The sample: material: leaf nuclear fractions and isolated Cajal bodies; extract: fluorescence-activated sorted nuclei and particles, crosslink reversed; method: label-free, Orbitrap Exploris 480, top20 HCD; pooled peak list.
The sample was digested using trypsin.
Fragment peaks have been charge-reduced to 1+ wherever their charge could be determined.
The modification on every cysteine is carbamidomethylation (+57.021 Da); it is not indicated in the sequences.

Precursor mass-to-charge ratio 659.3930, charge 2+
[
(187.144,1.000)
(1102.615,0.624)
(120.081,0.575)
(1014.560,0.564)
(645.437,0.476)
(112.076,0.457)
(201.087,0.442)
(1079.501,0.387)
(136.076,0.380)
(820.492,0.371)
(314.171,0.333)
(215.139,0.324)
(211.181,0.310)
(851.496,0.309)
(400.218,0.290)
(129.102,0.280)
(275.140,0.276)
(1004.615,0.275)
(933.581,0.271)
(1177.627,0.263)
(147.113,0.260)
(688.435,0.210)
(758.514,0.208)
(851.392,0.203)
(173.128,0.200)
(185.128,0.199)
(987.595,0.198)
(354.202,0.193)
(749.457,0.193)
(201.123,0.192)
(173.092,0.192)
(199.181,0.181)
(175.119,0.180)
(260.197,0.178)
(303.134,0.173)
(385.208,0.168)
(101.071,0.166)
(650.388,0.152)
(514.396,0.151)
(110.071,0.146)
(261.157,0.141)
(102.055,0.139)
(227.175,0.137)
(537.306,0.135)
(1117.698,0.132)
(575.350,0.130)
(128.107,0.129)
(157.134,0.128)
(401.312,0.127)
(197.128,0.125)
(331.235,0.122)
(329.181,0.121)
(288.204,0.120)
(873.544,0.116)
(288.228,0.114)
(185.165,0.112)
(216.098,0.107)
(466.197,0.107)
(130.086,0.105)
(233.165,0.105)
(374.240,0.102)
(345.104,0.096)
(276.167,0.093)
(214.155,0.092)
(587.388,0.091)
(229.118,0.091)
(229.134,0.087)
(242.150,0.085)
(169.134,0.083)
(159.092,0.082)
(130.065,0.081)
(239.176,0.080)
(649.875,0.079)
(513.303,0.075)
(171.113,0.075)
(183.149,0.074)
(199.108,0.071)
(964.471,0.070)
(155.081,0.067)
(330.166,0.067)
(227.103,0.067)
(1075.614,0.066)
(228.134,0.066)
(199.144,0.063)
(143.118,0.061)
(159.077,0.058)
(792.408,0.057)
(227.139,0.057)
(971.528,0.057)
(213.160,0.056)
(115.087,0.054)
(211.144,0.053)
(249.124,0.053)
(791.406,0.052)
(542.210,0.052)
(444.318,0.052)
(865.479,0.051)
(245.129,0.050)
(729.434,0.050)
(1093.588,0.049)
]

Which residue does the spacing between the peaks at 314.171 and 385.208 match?
Gap: 71.037 | Match: alanine (A) | Residue mass: 71.037

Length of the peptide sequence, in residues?
The peptide has 12 residues.

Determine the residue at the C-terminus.
K, lysine.

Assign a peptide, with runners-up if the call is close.
AELALAVLYLNK - very strong

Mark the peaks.
- 147.113: y1
- 261.157: y2
- 374.240: y3
- 537.306: y4
- 650.388: y5
- 749.457: y6
- 820.492: y7
- 933.581: y8
- 1004.615: y9
- 1117.698: y10
- 201.087: b2
- 314.171: b3
- 385.208: b4
- 129.102: y1-H2O
- 130.086: y1-NH3
- 987.595: y9-NH3
- 173.092: a2
- 102.055: E immonium
- 136.076: Y immonium